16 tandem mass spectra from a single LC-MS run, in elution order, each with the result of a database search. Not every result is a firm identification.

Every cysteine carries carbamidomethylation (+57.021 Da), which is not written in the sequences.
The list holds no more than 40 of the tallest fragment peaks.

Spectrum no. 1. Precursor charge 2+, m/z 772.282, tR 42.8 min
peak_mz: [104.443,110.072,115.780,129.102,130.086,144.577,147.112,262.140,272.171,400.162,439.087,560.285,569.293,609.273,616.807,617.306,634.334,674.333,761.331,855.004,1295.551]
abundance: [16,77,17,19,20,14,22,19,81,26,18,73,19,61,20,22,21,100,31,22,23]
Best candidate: FDHESS(ph)PGTDEDK
Reliability: 55%
Runners-up: FDHES(ph)SPGTDEDK, 35%
Localization is not certain.
Fragment matches (best match):
- 110.072: immonium H
- 761.331: y7
- 400.162: b3
- 147.112: y1
- 130.086: y1-NH3
- 262.140: y2
- 129.102: y1-H2O

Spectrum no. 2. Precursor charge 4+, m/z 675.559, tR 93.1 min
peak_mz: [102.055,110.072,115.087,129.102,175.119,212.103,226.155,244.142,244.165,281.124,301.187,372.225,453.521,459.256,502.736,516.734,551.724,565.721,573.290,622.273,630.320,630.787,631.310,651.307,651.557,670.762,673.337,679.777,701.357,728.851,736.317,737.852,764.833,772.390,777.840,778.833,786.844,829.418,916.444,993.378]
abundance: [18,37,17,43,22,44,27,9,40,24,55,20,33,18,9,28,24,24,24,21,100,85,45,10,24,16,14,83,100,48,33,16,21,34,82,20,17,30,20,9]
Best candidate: SRS(ph)HTSEGAHLDITPNSGAAGNSAGPK
Reliability: 45%
Runners-up: SRSHTS(ph)EGAHLDITPNSGAAGNSAGPK, 25%; SRSHT(ph)SEGAHLDITPNSGAAGNSAGPK, 15%; S(ph)RSHTSEGAHLDITPNSGAAGNSAGPK, 10%
Localization is not certain.
Fragment matches (best match):
- 630.320: y7
- 701.357: y8
- 630.787: b12-H3PO4++
- 679.777: b12++
- 777.840: b14-H2O++
- 301.187: y3
- 728.851: y16++
- 212.103: internal-PN
- 129.102: y1-H2O
- 244.165: y2
- 110.072: immonium H
- 772.390: y9
- 736.317: b13++
- 453.521: b12+++
- 829.418: y10
- 516.734: b10-H3PO4++
- 226.155: y2-H2O
- 565.721: b10++
- 372.225: y4
- 916.444: y11
- 102.055: immonium E
- 459.256: y5
- 786.844: b14++
- 737.852: b14-H3PO4++
- 244.142: b2
- 993.378: b9

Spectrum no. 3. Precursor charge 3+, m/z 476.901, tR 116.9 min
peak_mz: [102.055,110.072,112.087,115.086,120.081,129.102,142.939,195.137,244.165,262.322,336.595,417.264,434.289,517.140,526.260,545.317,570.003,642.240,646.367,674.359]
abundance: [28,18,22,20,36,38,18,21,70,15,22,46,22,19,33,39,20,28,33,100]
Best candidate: RFIQELSGSS(ph)PK
Reliability: 55%
Runners-up: RFIQELS(ph)GSSPK, 25%; RFIQELSGS(ph)SPK, 10%
Localization is not certain.
Fragment matches (best match):
- 674.359: b5
- 244.165: y2
- 417.264: b3
- 545.317: b4
- 129.102: y1-H2O
- 120.081: immonium F
- 646.367: a5
- 102.055: immonium E
- 642.240: y6
- 112.087: immonium R-NH3

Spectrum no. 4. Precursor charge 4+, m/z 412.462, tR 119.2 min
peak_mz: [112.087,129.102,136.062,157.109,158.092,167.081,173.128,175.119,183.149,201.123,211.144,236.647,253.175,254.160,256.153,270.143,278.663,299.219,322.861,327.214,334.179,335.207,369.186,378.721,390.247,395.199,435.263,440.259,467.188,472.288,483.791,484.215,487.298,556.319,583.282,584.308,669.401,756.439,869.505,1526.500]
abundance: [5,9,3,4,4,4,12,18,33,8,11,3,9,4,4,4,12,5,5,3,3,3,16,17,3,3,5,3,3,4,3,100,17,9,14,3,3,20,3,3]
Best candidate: RPDDVPLSLS(ph)PSKR
Reliability: 99%
Fragment matches:
- 484.215: b4
- 183.149: internal-PL-CO
- 756.439: y7-H3PO4
- 175.119: y1
- 487.298: y4
- 378.721: y7-H3PO4++
- 369.186: b3
- 583.282: b5
- 173.128: internal-LS-CO
- 278.663: y5-H3PO4++
- 211.144: internal-PL
- 556.319: y5-H3PO4
- 201.123: internal-LS
- 435.263: y8-H3PO4++
- 112.087: immonium R-NH3
- 157.109: y1-H2O
- 254.160: b2
- 158.092: y1-NH3
- 467.188: b4-NH3
- 669.401: y6-H3PO4
- 390.247: y3
- 335.207: y6-H3PO4++
- 483.791: y9-H3PO4++

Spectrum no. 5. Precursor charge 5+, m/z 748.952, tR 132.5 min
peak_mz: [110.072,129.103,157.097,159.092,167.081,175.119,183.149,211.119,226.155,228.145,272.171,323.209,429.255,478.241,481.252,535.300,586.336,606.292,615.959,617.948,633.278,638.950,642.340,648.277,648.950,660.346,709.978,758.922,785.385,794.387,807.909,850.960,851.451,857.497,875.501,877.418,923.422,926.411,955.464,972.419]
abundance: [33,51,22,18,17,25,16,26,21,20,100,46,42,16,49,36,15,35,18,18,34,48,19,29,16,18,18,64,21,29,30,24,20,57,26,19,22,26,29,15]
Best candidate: ARPSS(ph)PSTSWHRPASPCPSPGPGHTLPPKPPS(ph)PR
Reliability: 60%
Runners-up: ARPS(ph)SPSTSWHRPASPCPSPGPGHTLPPKPPS(ph)PR, 15%; ARPSSPSTSWHRPAS(ph)PCPSPGPGHTLPPKPPS(ph)PR, 5%
Localization is not certain.
Fragment matches (best match):
- 272.171: y2
- 758.922: y15-H3PO4++
- 857.497: y8-H3PO4
- 481.252: b5-H3PO4
- 323.209: internal-PPK
- 429.255: y8-H3PO4++
- 535.300: y5-H3PO4
- 633.278: y5
- 110.072: immonium H
- 807.909: y15++
- 955.464: y8
- 648.277: b17+++
- 794.387: b15-H3PO4++
- 211.119: b2-NH3
- 175.119: y1
- 850.960: y17-H3PO4++
- 226.155: internal-PK
- 228.145: b2
- 159.092: immonium W
- 478.241: y8++

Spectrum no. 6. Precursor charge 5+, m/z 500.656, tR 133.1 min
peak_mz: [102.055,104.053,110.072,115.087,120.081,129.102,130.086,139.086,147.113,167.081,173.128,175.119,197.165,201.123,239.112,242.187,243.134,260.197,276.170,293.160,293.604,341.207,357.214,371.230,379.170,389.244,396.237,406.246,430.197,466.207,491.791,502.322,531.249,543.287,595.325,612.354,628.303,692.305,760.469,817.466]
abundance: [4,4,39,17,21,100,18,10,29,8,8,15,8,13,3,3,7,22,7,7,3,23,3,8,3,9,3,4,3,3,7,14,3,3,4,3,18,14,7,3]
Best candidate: KIDTHPS(ph)PSHSSTVKDSLIELK
Reliability: 50%
Runners-up: KIDTHPSPSHS(ph)STVKDSLIELK, 10%; KIDTHPSPS(ph)HSSTVKDSLIELK, 10%; KIDTHPSPSHSS(ph)TVKDSLIELK, 10%
Localization is not certain.
Fragment matches (best match):
- 129.102: y1-H2O
- 110.072: immonium H
- 147.113: y1
- 260.197: y2
- 130.086: y1-NH3
- 502.322: y4
- 389.244: y3
- 371.230: y3-H2O
- 102.055: immonium E
- 595.325: b5
- 242.187: b2
- 817.466: y7
- 357.214: b3

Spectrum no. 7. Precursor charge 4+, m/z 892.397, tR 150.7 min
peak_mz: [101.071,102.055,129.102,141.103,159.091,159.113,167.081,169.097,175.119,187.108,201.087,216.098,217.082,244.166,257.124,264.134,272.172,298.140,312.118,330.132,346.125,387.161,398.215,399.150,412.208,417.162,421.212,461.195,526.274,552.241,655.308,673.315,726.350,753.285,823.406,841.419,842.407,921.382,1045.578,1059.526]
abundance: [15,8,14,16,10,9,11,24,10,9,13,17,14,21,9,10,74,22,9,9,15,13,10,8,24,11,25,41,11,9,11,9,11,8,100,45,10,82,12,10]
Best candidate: VSEEAESQQQWDTSKGEQVSQNGLPAEQGS(ph)PR
Reliability: 90%
Fragment matches:
- 823.406: y8-H3PO4
- 921.382: y8
- 272.172: y2
- 461.195: y8++
- 412.208: y8-H3PO4++
- 169.097: b2-H2O
- 298.140: b3-H2O
- 216.098: internal-SQ
- 346.125: internal-SEE
- 101.071: immonium Q
- 217.082: internal-SE
- 387.161: internal-SQNG
- 201.087: internal-EA
- 726.350: y7-H3PO4
- 417.162: internal-SEEA
- 526.274: y5-H3PO4
- 398.215: y4-H3PO4
- 175.119: y1
- 159.091: immonium W
- 187.108: b2
- 312.118: internal-EEA-H2O
- 257.124: internal-QQ
- 330.132: internal-EEA
- 159.113: a2
- 753.285: y6
- 102.055: immonium E

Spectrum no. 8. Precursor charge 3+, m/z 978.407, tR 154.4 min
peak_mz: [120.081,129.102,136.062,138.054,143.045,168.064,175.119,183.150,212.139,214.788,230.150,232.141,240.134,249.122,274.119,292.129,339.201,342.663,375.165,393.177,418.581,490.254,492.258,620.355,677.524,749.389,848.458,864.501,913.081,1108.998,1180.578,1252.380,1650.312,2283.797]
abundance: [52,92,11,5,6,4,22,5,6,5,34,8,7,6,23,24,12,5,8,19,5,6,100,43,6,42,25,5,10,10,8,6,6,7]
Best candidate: SGFTKPIQSENS(ph)DS(ph)DSNMVEKPYGR
Reliability: 30%
Runners-up: SGFTKPIQS(ph)ENSDS(ph)DSNMVEKPYGR, 25%; SGFTKPIQS(ph)ENS(ph)DSDSNMVEKPYGR, 25%
Localization is not certain.
Fragment matches (best match):
- 492.258: y4
- 120.081: immonium F
- 620.355: y5
- 749.389: y6
- 230.150: internal-TK
- 848.458: y7
- 292.129: b3
- 274.119: b3-H2O
- 175.119: y1
- 393.177: b4
- 339.201: internal-PIQ
- 232.141: y2
- 1180.578: y10
- 375.165: b4-H2O
- 490.254: y8++
- 249.122: internal-FT
- 212.139: internal-TK-H2O

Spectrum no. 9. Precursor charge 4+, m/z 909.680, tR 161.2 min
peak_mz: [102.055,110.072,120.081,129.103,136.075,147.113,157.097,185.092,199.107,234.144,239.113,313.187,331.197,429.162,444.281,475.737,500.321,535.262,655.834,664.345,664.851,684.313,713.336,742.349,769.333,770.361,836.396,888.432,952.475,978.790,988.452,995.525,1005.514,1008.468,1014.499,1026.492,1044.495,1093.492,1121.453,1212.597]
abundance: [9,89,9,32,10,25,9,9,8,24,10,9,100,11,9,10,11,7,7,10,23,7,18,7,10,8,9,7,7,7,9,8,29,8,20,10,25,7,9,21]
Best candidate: RGLLSNHTGS(ph)PRS(ph)PSTTYLHTPTPSEDAAIPSK
Reliability: 60%
Runners-up: RGLLS(ph)NHTGSPRS(ph)PSTTYLHTPTPSEDAAIPSK, 10%
Localization is not certain.
Fragment matches (best match):
- 331.197: y3
- 110.072: immonium H
- 129.103: y1-H2O
- 1005.514: b10-H3PO4
- 147.113: y1
- 1044.495: b19-H3PO4++
- 234.144: y2
- 1212.597: y12
- 1014.499: y10
- 713.336: b13-H3PO4++
- 429.162: internal-PSED
- 239.113: internal-HT
- 136.075: immonium Y
- 157.097: y3-H2O++
- 444.281: y4
- 102.055: immonium E
- 185.092: internal-PS
- 313.187: y3-H2O
- 199.107: internal-TP
- 1093.492: b19++

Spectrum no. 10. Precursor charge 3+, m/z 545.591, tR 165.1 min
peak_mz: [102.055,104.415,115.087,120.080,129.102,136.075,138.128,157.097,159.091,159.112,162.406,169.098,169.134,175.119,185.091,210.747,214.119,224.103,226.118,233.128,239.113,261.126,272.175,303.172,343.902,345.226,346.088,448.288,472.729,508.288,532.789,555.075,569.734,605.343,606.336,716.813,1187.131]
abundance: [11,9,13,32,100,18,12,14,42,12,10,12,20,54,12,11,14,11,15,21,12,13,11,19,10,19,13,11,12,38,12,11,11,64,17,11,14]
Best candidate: GVGS(ph)PEPGPTAPYLGR
Reliability: 70%
Runners-up: GVGSPEPGPT(ph)APYLGR, 20%
Localization is not certain.
Fragment matches (best match):
- 129.102: a2
- 605.343: y5
- 175.119: y1
- 508.288: y4
- 233.128: internal-PY-CO
- 303.172: y5++
- 345.226: y3
- 136.075: immonium Y
- 214.119: b3
- 157.097: b2
- 261.126: internal-PY
- 169.098: internal-AP
- 102.055: immonium E

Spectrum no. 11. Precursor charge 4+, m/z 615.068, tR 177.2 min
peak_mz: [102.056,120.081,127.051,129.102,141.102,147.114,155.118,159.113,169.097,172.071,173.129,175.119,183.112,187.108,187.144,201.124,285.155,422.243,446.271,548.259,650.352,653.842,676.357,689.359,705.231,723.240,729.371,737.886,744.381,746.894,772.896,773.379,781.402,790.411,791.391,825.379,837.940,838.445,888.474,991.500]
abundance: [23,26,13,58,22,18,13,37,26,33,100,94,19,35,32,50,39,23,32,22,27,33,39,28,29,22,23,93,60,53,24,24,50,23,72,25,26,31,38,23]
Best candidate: VSIGNITLSPAISRHS(ph)PVQMNR
Reliability: 70%
Runners-up: VSIGNITLSPAIS(ph)RHSPVQMNR, 15%
Localization is not certain.
Fragment matches (best match):
- 175.119: y1
- 737.886: y13-H3PO4++
- 744.381: y6
- 781.402: y14-H3PO4++
- 285.155: internal-IGN
- 888.474: y16-H3PO4++
- 159.113: a2
- 187.108: b2
- 653.842: y11-H3PO4++
- 838.445: y15-H3PO4++ isotope
- 689.359: y12-H3PO4++
- 169.097: b2-H2O
- 837.940: y15-H3PO4++
- 548.259: y4

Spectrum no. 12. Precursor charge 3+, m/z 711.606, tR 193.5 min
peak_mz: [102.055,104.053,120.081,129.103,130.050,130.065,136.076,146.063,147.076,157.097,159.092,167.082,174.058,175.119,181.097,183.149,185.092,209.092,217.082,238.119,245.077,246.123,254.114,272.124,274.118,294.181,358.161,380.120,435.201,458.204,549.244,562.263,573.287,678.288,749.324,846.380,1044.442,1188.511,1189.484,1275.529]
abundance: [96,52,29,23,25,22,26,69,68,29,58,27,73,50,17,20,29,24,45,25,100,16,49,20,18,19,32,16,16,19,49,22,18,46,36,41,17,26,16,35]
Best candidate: (ac)-MEPSSWSGSES(ph)PAENMER
Reliability: 95%
Fragment matches:
- 102.055: immonium E
- 174.058: b1
- 146.063: a1
- 159.092: immonium W
- 104.053: immonium M
- 175.119: y1
- 254.114: internal-PSS-H2O
- 549.244: y4
- 678.288: y5
- 217.082: internal-SE
- 846.380: y7
- 749.324: y6
- 1275.529: y12-H3PO4
- 157.097: internal-PS-CO
- 185.092: internal-PS
- 167.082: internal-PS-H2O
- 272.124: internal-PSS
- 458.204: y8-H3PO4++
- 274.118: internal-SW
- 1044.442: y9-H3PO4
- 246.123: internal-SW-CO
- 435.201: y3

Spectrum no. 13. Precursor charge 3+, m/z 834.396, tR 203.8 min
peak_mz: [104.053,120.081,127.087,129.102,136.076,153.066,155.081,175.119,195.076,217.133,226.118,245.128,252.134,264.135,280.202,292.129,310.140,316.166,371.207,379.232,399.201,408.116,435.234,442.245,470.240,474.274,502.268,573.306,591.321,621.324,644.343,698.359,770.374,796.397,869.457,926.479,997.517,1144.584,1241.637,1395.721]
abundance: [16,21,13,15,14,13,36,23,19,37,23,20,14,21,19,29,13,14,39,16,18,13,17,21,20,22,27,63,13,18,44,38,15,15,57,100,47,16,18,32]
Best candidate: (ac)-ST(ph)PPLAASGMAPGPFAGPQAQQAAR
Reliability: 75%
Runners-up: (ac)-S(ph)TPPLAASGMAPGPFAGPQAQQAAR, 15%
Localization is not certain.
Fragment matches (best match):
- 926.479: y9
- 573.306: y5
- 869.457: y8
- 997.517: y10
- 644.343: y6
- 698.359: y14++
- 217.133: internal-PF-CO
- 155.081: internal-PG
- 1395.721: y14
- 226.118: internal-PQ
- 175.119: y1
- 120.081: immonium F
- 470.240: internal-PGPFA
- 245.128: internal-PF
- 399.201: internal-PGPF
- 1241.637: y12
- 621.324: y12++
- 435.234: y8++
- 104.053: immonium M
- 379.232: internal-PPLA
- 1144.584: y11
- 316.166: internal-PFA
- 252.134: internal-PGP
- 408.116: b3
- 310.140: b3-H3PO4
- 127.087: internal-PG-CO

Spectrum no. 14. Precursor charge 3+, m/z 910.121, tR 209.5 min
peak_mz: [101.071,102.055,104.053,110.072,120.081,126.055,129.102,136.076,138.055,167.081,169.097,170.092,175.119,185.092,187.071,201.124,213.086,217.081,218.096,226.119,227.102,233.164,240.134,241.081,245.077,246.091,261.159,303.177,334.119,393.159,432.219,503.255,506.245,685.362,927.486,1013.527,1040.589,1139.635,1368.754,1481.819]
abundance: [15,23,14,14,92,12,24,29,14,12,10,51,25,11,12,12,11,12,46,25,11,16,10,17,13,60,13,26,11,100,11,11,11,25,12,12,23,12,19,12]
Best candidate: NMFLVGEGDSVITQVLNKS(ph)LAEQR
Reliability: 99%
Fragment matches:
- 393.159: b3
- 120.081: immonium F
- 246.091: b2
- 218.096: a2
- 303.177: y2
- 175.119: y1
- 685.362: y6-H3PO4
- 102.055: immonium E
- 1040.589: y9-H3PO4
- 1368.754: y12-H3PO4
- 233.164: internal-FL-CO
- 101.071: immonium Q
- 104.053: immonium M
- 261.159: internal-FL
- 1013.527: y19-H3PO4++
- 187.071: internal-GE
- 432.219: y3
- 506.245: b4
- 503.255: y4

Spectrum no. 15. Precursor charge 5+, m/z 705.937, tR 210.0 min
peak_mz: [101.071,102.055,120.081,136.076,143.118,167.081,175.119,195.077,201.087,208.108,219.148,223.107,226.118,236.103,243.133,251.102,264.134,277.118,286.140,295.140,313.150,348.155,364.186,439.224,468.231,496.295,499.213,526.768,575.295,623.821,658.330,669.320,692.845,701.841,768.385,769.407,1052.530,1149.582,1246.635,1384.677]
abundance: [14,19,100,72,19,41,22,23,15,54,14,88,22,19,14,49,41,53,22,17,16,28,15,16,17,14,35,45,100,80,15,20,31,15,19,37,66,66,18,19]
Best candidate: SYIEGYVPSQADVAVFEAVSS(ph)PPPADLCHALR
Reliability: 80%
Runners-up: SYIEGYVPSQADVAVFEAVS(ph)SPPPADLCHALR, 5%
Localization is not certain.
Fragment matches (best match):
- 575.295: y10++
- 120.081: immonium F
- 223.107: a2
- 623.821: y11++
- 136.076: immonium Y
- 1149.582: y10
- 1052.530: y9
- 277.118: internal-FE
- 251.102: b2
- 526.768: y9++
- 769.407: y6
- 499.213: internal-PSQAD
- 348.155: internal-FEA
- 286.140: internal-ADV
- 175.119: y1
- 102.055: immonium E
- 1246.635: y11
- 295.140: internal-PSQ-H2O
- 313.150: internal-PSQ
- 201.087: internal-EA
- 701.841: y13-H3PO4++
- 658.330: y12-H3PO4++
- 364.186: b3
- 243.133: internal-IE
- 496.295: y4
- 101.071: immonium Q

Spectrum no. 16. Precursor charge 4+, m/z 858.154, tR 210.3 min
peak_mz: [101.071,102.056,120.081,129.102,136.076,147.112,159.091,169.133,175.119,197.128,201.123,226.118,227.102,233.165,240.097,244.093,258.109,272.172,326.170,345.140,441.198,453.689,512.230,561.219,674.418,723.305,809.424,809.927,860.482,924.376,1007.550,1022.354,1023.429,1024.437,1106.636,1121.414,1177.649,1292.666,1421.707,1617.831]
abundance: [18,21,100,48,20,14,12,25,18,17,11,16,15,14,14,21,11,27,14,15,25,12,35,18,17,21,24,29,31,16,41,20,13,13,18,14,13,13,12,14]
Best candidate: KSS(ph)TGS(ph)ISNVLFSTQDPVEDAVFGEATNLKK
Reliability: 25%
Runners-up: KS(ph)S(ph)TGSISNVLFSTQDPVEDAVFGEATNLKK, 15%; KS(ph)STGS(ph)ISNVLFSTQDPVEDAVFGEATNLKK, 15%; KSS(ph)T(ph)GSISNVLFSTQDPVEDAVFGEATNLKK, 10%
Localization is not certain.
Fragment matches (best match):
- 120.081: immonium F
- 129.102: y1-H2O
- 1007.550: y9
- 512.230: b10-H3PO4++
- 860.482: y8
- 809.927: y15++ isotope
- 441.198: internal-DPVE
- 169.133: internal-PV-CO
- 809.424: y15++
- 723.305: b7-H3PO4
- 102.056: immonium E
- 244.093: internal-QD
- 1022.354: b9
- 101.071: immonium Q
- 1106.636: y10
- 561.219: b10++
- 674.418: y6
- 197.128: internal-PV
- 924.376: b9-H3PO4
- 345.140: internal-TQD
- 147.112: y1
- 1617.831: y15
- 1121.414: b10
- 240.097: internal-GEA-H2O
- 326.170: internal-PVE
- 1292.666: y12
- 1177.649: y11
- 1421.707: y13
- 258.109: internal-GEA
- 201.123: internal-IS

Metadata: The sample was sourced from Homo sapiens. Enzymatic digestion was performed using trypsin. Acquisition details: instrument Q Exactive Plus, fragmentation HCD.